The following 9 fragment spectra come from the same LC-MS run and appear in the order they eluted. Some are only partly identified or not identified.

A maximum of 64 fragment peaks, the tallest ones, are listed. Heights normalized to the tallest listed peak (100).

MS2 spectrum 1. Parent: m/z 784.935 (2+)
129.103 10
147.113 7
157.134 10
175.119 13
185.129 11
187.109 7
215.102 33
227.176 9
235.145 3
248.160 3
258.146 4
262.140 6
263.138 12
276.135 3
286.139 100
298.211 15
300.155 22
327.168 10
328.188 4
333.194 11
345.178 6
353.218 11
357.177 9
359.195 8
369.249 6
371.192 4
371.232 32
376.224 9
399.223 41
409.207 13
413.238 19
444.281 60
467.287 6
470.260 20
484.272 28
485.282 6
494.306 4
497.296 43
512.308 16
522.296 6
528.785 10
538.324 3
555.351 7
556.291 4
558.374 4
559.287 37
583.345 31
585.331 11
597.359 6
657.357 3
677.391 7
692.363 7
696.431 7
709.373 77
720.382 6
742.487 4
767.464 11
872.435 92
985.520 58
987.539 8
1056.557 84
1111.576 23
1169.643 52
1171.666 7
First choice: VDAILAIYPDGHKR with an M+1 precursor (99%)
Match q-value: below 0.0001 | Source protein: NADH dehydrogenase [ubiquinone] flavoprotein 2, mitochondrial (PSYICH_LOCUS7637, A0A9P0CSK2)
Annotated peaks: 175.119 = y1 | 497.296 = y4 | 709.373 = y6 | 872.435 = y7 | 985.520 = y8 | 1056.557 = y9 | 528.785 = y9++ | 1169.643 = y10 | 585.331 = y10++ | 677.391 = y12++ | 215.102 = b2 | 286.139 = b3 | 399.223 = b4 | 512.308 = b5 | 583.345 = b6 | 696.431 = b7 | 187.109 = a2 | 258.146 = a3 | 555.351 = a6 | 157.134 = int. AI-CO | 185.129 = int. AI | 227.176 = int. IL | 298.211 = int. AIL | 300.155 = int. DAI | 369.249 = int. AILA | 413.238 = int. DAIL

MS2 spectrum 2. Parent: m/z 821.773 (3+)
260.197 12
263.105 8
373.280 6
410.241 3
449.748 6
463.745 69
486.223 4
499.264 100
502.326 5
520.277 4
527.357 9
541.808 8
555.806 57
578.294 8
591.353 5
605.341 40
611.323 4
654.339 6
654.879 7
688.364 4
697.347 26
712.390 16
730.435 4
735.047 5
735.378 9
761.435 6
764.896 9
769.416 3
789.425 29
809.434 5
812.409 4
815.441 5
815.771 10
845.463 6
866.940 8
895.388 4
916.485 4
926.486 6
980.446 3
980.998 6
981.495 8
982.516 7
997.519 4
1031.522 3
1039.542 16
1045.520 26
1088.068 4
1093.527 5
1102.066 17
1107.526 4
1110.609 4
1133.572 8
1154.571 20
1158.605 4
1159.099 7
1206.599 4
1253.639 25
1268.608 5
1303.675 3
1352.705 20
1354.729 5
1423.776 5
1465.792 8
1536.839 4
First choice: RIESFGVHAIVVDGHDVEELIK with an M+1 precursor (99%)
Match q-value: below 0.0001 | Source protein: transketolase (PSYICH_LOCUS4261, A0A9P0CRY4)
Annotated peaks: 260.197 = y2 | 373.280 = y3 | 502.326 = y4 | 730.435 = y6 | 845.463 = y7 | 982.516 = y8 | 1039.542 = y9 | 520.277 = y9++ | 1154.571 = y10 | 1253.639 = y11 | 1352.705 = y12 | 1465.792 = y13 | 1536.839 = y14 | 789.425 = b7 | 926.486 = b8 | 463.745 = b8++ | 997.519 = b9 | 499.264 = b9++ | 1110.609 = b10 | 555.806 = b10++ | 605.341 = b11++ | 654.879 = b12++ | 1423.776 = b13 | 712.390 = b13++ | 809.434 = b15++ | 866.940 = b16++ | 916.485 = b17++ | 980.998 = b18++ | 1045.520 = b19++ | 1102.066 = b20++ | 1158.605 = b21++ | 1088.068 = y20-H2O++ | 761.435 = a7 | 815.441 = precursor-H2O+++ | 815.771 = precursor-NH3+++ | 981.495 = b18++ iso1 | 1159.099 = b21++ iso1

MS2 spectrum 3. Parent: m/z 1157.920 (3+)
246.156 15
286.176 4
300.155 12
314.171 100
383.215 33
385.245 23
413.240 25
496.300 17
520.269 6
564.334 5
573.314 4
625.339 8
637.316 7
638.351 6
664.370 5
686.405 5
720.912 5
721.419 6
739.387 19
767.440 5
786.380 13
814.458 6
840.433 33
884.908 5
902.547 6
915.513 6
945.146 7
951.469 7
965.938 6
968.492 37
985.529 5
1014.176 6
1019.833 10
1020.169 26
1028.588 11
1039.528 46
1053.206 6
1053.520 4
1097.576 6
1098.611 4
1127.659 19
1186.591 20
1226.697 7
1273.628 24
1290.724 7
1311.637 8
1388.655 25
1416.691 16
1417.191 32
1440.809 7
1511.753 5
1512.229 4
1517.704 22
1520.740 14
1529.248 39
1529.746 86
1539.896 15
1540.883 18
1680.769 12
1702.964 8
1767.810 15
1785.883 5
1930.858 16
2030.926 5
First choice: IAEVPQPIHLQTLVYSYEDSFAQTNEIHAR with an M+2 precursor (99%)
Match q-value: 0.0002 | Source protein: Vitellogenin (PSYICH_LOCUS4678, A0A9P0GB72)
Annotated peaks: 246.156 = y2 | 383.215 = y3 | 496.300 = y4 | 625.339 = y5 | 739.387 = y6 | 840.433 = y7 | 968.492 = y8 | 1039.528 = y9 | 520.269 = y9++ | 1186.591 = y10 | 1273.628 = y11 | 637.316 = y11++ | 1388.655 = y12 | 1517.704 = y13 | 1680.769 = y14 | 1767.810 = y15 | 1930.858 = y16 | 965.938 = y16++ | 1311.637 = y22++ | 1416.691 = y24++ | 1529.248 = y26++ | 314.171 = b3 | 413.240 = b4 | 638.351 = b6 | 985.529 = b9 | 1098.611 = b10 | 1226.697 = b11 | 664.370 = b12++ | 1440.809 = b13 | 720.912 = b13++ | 1539.896 = b14 | 1702.964 = b15 | 951.469 = y8-NH3 | 1520.740 = y26-NH3++ | 286.176 = a3 | 385.245 = a4 | 300.155 = int. AEV | 573.314 = int. PQPIH | 721.419 = b13++ iso1 | 1417.191 = y24++ iso1 | 1529.746 = y26++ iso1

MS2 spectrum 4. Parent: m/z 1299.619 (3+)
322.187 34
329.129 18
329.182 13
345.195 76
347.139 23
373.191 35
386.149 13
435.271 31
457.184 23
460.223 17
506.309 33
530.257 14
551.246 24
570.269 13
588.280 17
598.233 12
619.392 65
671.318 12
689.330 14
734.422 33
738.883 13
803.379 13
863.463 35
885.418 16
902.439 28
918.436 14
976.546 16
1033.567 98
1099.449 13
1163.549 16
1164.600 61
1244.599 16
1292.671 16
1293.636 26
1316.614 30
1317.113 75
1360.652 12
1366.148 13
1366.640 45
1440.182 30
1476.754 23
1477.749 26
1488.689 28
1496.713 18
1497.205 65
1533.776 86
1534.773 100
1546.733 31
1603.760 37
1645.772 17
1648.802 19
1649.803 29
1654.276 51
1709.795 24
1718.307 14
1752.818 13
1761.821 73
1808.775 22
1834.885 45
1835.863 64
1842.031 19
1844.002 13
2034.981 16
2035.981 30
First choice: MGAISQTNVN[Deamidated]FVGSHC[Carbamidomethyl]GVSIGEDGPSQMGLEDLALFR with an M+2 precursor (85%)
Source protein: transketolase (PSYICH_LOCUS4261, A0A9P0CRY4)
Annotated peaks: 322.187 = y2 | 435.271 = y3 | 506.309 = y4 | 619.392 = y5 | 734.422 = y6 | 863.463 = y7 | 976.546 = y8 | 1033.567 = y9 | 1164.600 = y10 | 1292.671 = y11 | 1476.754 = y13 | 738.883 = y13++ | 1533.776 = y14 | 1648.802 = y15 | 1834.885 = y17 | 2034.981 = y19 | 1244.599 = y23++ | 1316.614 = y25++ | 1366.148 = y26++ | 1497.205 = y28++ | 1546.733 = y29++ | 1603.760 = y30++ | 1654.276 = y31++ | 1718.307 = y32++ | 1761.821 = y33++ | 373.191 = b4 | 460.223 = b5 | 588.280 = b6 | 689.330 = b7 | 803.379 = b8 | 902.439 = b9 | 1488.689 = y28-NH3++ | 1645.772 = y31-NH3++ | 1709.795 = y32-NH3++ | 1752.818 = y33-H2O++ | 570.269 = b6-H2O | 671.318 = b7-H2O | 885.418 = b9-NH3 | 345.195 = a4 | 329.129 = int. SQM-H2O | 329.182 = int. ISQ | 347.139 = int. SQM | 1317.113 = y25++ iso1 | 1366.640 = y26++ iso1 | 1477.749 = y13 iso1 | 1534.773 = y14 iso1 | 1649.803 = y15 iso1 | 2035.981 = y19 iso1

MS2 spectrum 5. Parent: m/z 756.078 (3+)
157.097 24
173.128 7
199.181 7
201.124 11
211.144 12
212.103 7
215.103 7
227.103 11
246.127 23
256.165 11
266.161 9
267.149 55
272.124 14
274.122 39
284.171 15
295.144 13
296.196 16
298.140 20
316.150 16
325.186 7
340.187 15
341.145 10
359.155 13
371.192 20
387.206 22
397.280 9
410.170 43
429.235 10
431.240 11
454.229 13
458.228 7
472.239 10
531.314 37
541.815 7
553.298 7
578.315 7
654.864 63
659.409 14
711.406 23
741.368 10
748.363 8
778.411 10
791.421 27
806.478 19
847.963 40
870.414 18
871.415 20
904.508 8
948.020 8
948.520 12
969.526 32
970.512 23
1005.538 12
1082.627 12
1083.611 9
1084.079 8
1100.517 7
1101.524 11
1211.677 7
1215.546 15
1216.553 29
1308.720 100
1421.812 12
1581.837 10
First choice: VGVDSILC[Carbamidomethyl]LPELYFKPSTVK with an M+1 precursor (99%)
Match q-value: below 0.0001 | Source protein: N-acetylneuraminate lyase (PSYICH_LOCUS7811, A0A9P0CSU4)
Annotated peaks: 531.314 = y5 | 266.161 = y5++ | 659.409 = y6 | 806.478 = y7 | 1082.627 = y9 | 541.815 = y9++ | 1211.677 = y10 | 1308.720 = y11 | 654.864 = y11++ | 1421.812 = y12 | 711.406 = y12++ | 1581.837 = y13 | 791.421 = y13++ | 847.963 = y14++ | 904.508 = y15++ | 948.020 = y16++ | 1005.538 = y17++ | 157.097 = b2 | 256.165 = b3 | 371.192 = b4 | 458.228 = b5 | 553.298 = b6-H2O | 173.128 = int. SI-CO | 201.124 = int. SI | 211.144 = int. LP | 215.103 = int. VD | 227.103 = int. PE | 246.127 = int. LC[Carbamidomethyl]-CO | 272.124 = int. GVD | 274.122 = int. LC[Carbamidomethyl] | 298.140 = int. DSI-H2O | 316.150 = int. DSI | 340.187 = int. LPE | 359.155 = int. GVDS | 387.206 = int. ILC[Carbamidomethyl] | 429.235 = int. DSIL | 778.411 = int. PELYFK | 948.520 = y16++ iso1

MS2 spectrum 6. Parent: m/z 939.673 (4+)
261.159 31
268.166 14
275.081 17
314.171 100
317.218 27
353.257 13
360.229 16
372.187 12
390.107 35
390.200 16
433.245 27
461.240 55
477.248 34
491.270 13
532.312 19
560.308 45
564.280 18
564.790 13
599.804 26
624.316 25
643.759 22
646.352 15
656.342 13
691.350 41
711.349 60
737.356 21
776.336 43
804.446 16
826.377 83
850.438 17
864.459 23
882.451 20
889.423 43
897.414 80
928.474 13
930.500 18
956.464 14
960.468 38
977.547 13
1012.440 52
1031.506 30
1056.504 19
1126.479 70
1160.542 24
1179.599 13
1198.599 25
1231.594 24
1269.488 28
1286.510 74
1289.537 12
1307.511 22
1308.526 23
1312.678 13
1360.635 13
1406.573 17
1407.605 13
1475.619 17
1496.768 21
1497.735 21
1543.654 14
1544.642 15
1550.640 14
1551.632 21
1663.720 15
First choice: AELFVMISNFDDDRVDQDVSGIC[Carbamidomethyl]NDADSFC[Carbamidomethyl]GIK with an M+3 precursor (85%)
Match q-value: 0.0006 | Source protein: Tyrosinase copper-binding domain-containing protein (PSYICH_LOCUS2862, A0A9P0CNQ5)
Annotated peaks: 317.218 = y3 | 477.248 = y4 | 624.316 = y5 | 711.349 = y6 | 826.377 = y7 | 897.414 = y8 | 1012.440 = y9 | 1126.479 = y10 | 1286.510 = y11 | 643.759 = y11++ | 1543.654 = y14 | 314.171 = b3 | 461.240 = b4 | 560.308 = b5 | 691.350 = b6 | 1269.488 = y11-NH3 | 433.245 = a4 | 532.312 = a5 | 261.159 = int. LF | 275.081 = int. C[Carbamidomethyl]N | 360.229 = int. LFV | 390.107 = int. C[Carbamidomethyl]ND | 390.200 = int. ELF | 491.270 = int. LFVM

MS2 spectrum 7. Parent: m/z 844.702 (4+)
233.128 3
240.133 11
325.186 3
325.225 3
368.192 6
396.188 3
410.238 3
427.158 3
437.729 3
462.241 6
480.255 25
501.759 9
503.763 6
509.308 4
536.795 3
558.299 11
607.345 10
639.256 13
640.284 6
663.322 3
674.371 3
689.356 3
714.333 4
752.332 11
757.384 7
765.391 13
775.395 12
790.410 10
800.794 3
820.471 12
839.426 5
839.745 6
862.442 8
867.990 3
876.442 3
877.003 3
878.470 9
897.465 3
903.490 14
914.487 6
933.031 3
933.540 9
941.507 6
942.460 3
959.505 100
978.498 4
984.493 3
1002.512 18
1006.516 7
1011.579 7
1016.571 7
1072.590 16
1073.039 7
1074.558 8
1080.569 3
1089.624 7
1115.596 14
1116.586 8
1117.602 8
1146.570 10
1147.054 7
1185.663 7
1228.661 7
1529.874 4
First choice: ISTGETSVVQLLLNGQDVTTMLLPSTEEGLVK with an M+3 precursor (75%); ISTGETSVVQLLLN[Deamidated]GQDVTTMLLPSTEEGLVK with an M+2 precursor (10%)
Source protein: Tudor domain-containing protein (PSYICH_LOCUS5422, A0A9P0CR83)
Annotated peaks for the leading candidate: 674.371 = y6 | 862.442 = y8 | 959.505 = y9 | 480.255 = y9++ | 1072.590 = y10 | 536.795 = y10++ | 1185.663 = y11 | 1073.039 = y20++ | 775.395 = b8 | 1002.512 = b10 | 1115.596 = b11 | 1228.661 = b12 | 941.507 = y9-H2O | 942.460 = y9-NH3 | 757.384 = b8-H2O | 984.493 = b10-H2O

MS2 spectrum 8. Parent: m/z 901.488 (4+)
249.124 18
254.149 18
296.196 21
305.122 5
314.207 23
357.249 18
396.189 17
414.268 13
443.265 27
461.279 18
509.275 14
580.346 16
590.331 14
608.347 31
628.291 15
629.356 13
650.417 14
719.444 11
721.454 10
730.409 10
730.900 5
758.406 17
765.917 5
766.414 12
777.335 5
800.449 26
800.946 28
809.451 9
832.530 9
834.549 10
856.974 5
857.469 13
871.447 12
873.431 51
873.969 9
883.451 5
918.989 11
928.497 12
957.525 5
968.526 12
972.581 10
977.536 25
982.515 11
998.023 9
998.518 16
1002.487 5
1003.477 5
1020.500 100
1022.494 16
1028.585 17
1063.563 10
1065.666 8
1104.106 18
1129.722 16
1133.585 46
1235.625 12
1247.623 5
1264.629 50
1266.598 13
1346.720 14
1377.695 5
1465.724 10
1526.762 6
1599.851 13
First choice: LVTFFPTNSDLPKPLPSVLASIMLFDENTGLPK with an M+1 precursor (90%)
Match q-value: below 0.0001 | Source protein: Ketimine reductase mu-crystallin (PSYICH_LOCUS1507, A0A9P0CHL8)
Annotated peaks: 357.249 = y3 | 414.268 = y4 | 629.356 = y6 | 758.406 = y7 | 873.431 = y8 | 1020.500 = y9 | 1133.585 = y10 | 1264.629 = y11 | 1377.695 = y12 | 314.207 = b3 | 461.279 = b4 | 608.347 = b5 | 1235.625 = b11 | 730.900 = b13++ | 977.536 = b18++ | 1002.487 = y9-H2O | 1003.477 = y9-NH3 | 1247.623 = y11-NH3 | 296.196 = b3-H2O | 443.265 = b4-H2O | 590.331 = b5-H2O | 918.989 = b17-H2O++ | 968.526 = b18-H2O++ | 1104.106 = b21-H2O++ | 580.346 = a5 | 249.124 = int. TF | 396.189 = int. TFF | 628.291 = int. PTNSDL

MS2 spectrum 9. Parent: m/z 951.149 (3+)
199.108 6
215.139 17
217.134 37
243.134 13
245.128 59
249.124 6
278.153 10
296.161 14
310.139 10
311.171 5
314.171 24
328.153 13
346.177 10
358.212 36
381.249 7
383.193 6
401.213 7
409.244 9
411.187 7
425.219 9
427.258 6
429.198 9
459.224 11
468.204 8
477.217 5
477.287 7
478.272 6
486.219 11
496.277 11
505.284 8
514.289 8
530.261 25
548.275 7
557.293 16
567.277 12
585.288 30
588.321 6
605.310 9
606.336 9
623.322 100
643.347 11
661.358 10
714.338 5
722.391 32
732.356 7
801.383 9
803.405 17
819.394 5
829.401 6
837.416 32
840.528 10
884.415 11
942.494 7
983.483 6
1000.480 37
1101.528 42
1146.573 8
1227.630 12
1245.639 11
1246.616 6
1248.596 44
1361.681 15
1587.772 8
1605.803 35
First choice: EIALSFPTETGVPFLFTYDVPTFMK with an M+1 precursor (99%)
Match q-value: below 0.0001 | Source protein: Vitellogenin (PSYICH_LOCUS4678, A0A9P0GB72)
Annotated peaks: 278.153 = y2 | 425.219 = y3 | 623.322 = y5 | 722.391 = y6 | 837.416 = y7 | 1000.480 = y8 | 1101.528 = y9 | 1248.596 = y10 | 1361.681 = y11 | 1605.803 = y13 | 803.405 = y13++ | 243.134 = b2 | 314.171 = b3 | 427.258 = b4 | 514.289 = b5 | 661.358 = b6 | 1146.573 = b11 | 1245.639 = b12 | 605.310 = y5-H2O | 296.161 = b3-H2O | 409.244 = b4-H2O | 496.277 = b5-H2O | 643.347 = b6-H2O | 1227.630 = b12-H2O | 215.139 = a2 | 199.108 = int. PT | 217.134 = int. FP-CO | 245.128 = int. FP | 249.124 = int. FT | 310.139 = int. PTE-H2O | 328.153 = int. PTE | 346.177 = int. FPT | 358.212 = int. PFL | 429.198 = int. PTET | 477.217 = int. PTFM | 486.219 = int. PTETG | 505.284 = int. PFLF | 585.288 = int. PTETGV

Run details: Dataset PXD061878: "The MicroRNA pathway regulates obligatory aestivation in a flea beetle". Taxon: Psylliodes chrysocephalus. Recorded for this sample: material: whole body, adult females (pool of 4). The sample was digested using trypsin. Instrument used: Q Exactive. Fragmentation used: HCD.